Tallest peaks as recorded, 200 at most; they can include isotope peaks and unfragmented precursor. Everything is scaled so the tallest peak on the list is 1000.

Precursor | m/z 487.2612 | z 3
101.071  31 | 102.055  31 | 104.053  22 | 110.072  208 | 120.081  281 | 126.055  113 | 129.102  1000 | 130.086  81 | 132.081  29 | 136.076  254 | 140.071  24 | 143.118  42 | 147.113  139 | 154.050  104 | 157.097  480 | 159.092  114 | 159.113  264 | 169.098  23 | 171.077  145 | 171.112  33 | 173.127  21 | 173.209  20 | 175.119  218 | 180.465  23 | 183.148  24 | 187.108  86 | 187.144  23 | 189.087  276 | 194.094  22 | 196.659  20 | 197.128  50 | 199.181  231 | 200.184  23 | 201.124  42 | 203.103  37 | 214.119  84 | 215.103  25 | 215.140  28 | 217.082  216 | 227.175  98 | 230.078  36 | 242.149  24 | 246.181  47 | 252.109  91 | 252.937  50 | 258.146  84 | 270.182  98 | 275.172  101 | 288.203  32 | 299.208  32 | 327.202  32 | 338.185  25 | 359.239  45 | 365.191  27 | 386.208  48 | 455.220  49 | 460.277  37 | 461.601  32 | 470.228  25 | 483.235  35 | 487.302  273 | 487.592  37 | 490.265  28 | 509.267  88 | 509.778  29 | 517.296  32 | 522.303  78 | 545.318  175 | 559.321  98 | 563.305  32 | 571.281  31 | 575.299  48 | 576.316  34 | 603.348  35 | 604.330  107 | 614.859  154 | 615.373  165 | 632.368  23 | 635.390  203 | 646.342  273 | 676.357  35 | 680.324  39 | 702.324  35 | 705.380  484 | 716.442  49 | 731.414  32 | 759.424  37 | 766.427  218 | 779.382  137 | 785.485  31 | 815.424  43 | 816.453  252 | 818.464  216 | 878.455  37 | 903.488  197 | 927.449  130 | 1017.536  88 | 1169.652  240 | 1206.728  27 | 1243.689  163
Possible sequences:
1) SELINHMLAYIR	98%
Chemical formula: C65H106N18O18S; Calculated mass: 1458.7653 Da; Mass error: -2.4 ppm; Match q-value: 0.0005; Source protein: Maestro heat-like repeat-containing protein family member 1 (NEMVEDRAFT_v1g89449, A7RPZ1); Taxon: Nematostella vectensis; Precursor neutral mass: 1458.762 Da
Ions assigned: y1 (175.119), y2 (288.203), y4 (522.303), y5 (635.390), y6 (766.427), y7 (903.488), y8 (1017.536), y8++ (509.267), y10 (1243.689), b2 (217.082), a2 (189.087), internal INH (365.191), imm E (102.055), imm M (104.053), imm H (110.072), imm Y (136.076)

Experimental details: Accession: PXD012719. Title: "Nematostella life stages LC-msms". Species: Nematostella vectensis. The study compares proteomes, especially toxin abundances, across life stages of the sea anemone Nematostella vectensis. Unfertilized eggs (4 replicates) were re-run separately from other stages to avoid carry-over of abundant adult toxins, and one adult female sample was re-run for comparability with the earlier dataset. Proteins were subjected to digestion with trypsin. MS/MS acquired on Q Exactive. Fragments with a clear isotope pattern were recalculated as singly charged ions.